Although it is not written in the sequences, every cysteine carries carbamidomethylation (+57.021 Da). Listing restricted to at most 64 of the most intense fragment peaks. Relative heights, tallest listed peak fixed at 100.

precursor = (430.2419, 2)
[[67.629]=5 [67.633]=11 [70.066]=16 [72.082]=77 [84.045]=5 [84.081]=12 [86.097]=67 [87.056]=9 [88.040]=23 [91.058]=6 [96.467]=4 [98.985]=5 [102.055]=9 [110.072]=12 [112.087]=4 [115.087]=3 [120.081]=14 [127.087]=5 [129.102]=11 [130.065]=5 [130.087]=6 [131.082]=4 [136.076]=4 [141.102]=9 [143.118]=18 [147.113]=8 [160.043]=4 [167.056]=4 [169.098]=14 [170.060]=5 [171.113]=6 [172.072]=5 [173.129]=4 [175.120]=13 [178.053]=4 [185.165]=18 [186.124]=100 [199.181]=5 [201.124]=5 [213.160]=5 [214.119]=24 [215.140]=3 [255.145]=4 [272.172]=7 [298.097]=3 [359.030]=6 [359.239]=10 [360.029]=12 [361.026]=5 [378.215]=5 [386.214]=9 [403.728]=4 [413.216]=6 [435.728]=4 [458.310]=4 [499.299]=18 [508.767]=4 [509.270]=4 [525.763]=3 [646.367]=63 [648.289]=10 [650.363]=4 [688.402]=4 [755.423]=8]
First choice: NVFLNPR, 98%
Error: -2.3 ppm; Matched intensity: 55%; Bonds covered: 5 of 6; Protein match: T-complex protein 1 subunit gamma (WBGene00112162, A0A2A6B7H4); Position in protein: 418-424; Protein's organism: Pristionchus pacificus; Measured neutral mass: 858.469 Da; Order not fixed by the main ion series: N1-V2
Assigned peaks: {"y1": 175.120, "y2": 272.172, "y3": 386.214, "y4": 499.299, "y5": 646.367, "b2": 214.119, "y2-NH3": 255.145, "a1": 87.056, "a2": 186.124, "imm. P": 70.066, "imm. V": 72.082, "imm. L/I": 86.097, "imm. R-NH3": 112.087, "imm. F": 120.081}

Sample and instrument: The study's record names Caenorhabditis briggsae and Pristionchus pacificus. Gravid adult lysate immunoprecipitation; short SDS-PAGE run, in-gel trypsin digestion, StageTip desalting; nano-LC C18 94 min gradient on Q Exactive Plus, top 10 data-dependent acquisition, label-free quantification with MaxQuant. Conditions of this sample: material: whole animals (gravid adults); genotype: wild type; treatment: IgG control (rabbit IgG); time: adult; extract: immunoprecipitation. The digest was prepared with trypsin. Fragment spectra were generated by HCD and measured on Q Exactive Plus.